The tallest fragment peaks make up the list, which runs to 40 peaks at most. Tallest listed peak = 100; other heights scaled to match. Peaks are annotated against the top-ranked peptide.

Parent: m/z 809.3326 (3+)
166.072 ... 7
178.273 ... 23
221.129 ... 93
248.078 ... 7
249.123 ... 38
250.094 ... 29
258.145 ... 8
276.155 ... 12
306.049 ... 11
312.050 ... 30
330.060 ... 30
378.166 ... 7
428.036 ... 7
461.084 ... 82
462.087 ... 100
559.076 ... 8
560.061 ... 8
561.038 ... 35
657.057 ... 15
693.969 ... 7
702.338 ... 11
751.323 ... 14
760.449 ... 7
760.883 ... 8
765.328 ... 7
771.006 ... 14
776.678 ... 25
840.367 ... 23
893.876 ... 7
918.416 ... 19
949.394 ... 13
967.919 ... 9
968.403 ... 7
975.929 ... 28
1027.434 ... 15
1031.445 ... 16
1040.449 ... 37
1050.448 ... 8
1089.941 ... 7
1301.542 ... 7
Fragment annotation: nothing assigned
Proposed sequence: no peptide assigned
Observed mass: 2424.976 Da

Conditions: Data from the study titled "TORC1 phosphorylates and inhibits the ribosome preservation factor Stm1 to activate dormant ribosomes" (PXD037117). Species in the dataset: Saccharomyces cerevisiae and Homo sapiens. Conditions of this sample: extract: phosphopeptides (Fe(III)-IMAC enrichment). The spectra were recorded on Orbitrap Fusion Lumos.